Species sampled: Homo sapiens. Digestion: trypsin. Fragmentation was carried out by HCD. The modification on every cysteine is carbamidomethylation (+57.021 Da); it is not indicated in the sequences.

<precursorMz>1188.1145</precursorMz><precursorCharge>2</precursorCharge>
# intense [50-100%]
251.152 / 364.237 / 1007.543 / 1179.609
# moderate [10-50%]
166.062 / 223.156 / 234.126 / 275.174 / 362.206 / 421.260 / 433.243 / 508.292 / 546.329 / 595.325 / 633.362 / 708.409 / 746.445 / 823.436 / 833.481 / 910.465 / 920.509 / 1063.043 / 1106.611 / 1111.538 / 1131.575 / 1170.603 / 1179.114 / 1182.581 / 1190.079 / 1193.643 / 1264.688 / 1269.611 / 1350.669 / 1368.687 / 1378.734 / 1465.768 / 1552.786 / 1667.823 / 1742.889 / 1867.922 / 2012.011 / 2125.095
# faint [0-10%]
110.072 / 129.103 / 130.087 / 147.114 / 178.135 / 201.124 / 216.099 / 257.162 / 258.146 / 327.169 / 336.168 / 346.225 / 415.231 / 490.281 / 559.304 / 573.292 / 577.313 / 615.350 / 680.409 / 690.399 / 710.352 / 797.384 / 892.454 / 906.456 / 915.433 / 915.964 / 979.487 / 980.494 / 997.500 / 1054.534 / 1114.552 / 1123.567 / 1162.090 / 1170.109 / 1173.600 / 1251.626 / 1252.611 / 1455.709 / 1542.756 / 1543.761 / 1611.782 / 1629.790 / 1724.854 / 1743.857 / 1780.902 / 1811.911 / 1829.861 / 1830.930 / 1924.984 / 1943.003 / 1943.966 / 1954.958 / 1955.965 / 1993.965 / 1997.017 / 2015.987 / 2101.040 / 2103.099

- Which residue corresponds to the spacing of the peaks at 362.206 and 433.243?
  The gap comes to 71.037. The residue that fits is alanine (A), residue mass 71.037.

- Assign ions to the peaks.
  147.114 is y1 +K; 275.174 is y2 +Q; 362.206 is y3 +S; 433.243 is y4 +A; 546.329 is y5 +L; 633.362 is y6 +S; 746.445 is y7 +L; 833.481 is y8 +S; 920.509 is y9 +S; 1007.543 is y10 +S; 1106.611 is y11 +V; 1193.643 is y12 +S; 1264.688 is y13 +A; 1378.734 is y14 +N; 1465.768 is y15 +S; 1552.786 is y16 +S; 1667.823 is y17 +D; 1780.902 is y18 +L; 1867.922 is y19 +S; 1954.958 is y20 +S; 2012.011 is y21 +G; 2125.095 is y22 +L; 1063.043 is y22^2; 1131.575 is y23^2 +H; 251.152 is b2 +LH; 364.237 is b3 +L; 421.260 is b4 +G; 508.292 is b5 +S; 595.325 is b6 +S; 708.409 is b7 +L; 823.436 is b8 +D; 910.465 is b9 +S; 997.500 is b10 +S; 1111.538 is b11 +N; 1182.581 is b12 +A; 1269.611 is b13 +S; 1368.687 is b14 +V; 1455.709 is b15 +S; 1542.756 is b16 +S; 1629.790 is b17 +S; 1742.889 is b18 +L; 1943.003 is b20 +SL; 2101.040 is b22 +AS; 129.103 is y1-18; 130.087 is y1-17; 257.162 is y2-18; 258.146 is y2-17; 415.231 is y4-18; 615.350 is y6-18; 1993.965 is y21-18; 1054.534 is y22-17^2; 346.225 is b3-18; 490.281 is b5-18; 577.313 is b6-18; 690.399 is b7-18; 892.454 is b9-18; 979.487 is b10-18; 1350.669 is b14-18; 1611.782 is b17-18; 1724.854 is b18-18; 1811.911 is b19-18; 906.456 is b19-18^2; 1924.984 is b20-18; 1997.017 is b21-17; 223.156 is a2; 680.409 is a7; 1179.114 is precursor-18^2; 1179.609 is precursor-17^2; 201.124 is int(SL); 216.099 is int(SQ); 110.072 is H immonium; 980.494 is b10-18 M+1; 1543.761 is b16 M+1; 1955.965 is y20 M+1

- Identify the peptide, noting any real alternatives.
  #1 LHLGSSLDSSNASVSSSLSLASQK - 0.99

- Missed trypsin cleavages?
  Count: 0.

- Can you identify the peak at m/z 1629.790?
  m/z: 1629.790 | Ion: b17 | Description: the first 17 residues (LHLGSSLDSSNASVSSS), charge 1+

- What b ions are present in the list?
  b2, b3, b4, b5, b6, b7, b8, b9, b10, b11, b12, b13, b14, b15, b16, b17, b18, b20 and b22.

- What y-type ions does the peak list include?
  y1, y2, y3, y4, y5, y6, y7, y8, y9, y10, y11, y12, y13, y14, y15, y16, y17, y18, y19, y20, y21, y22 and y23.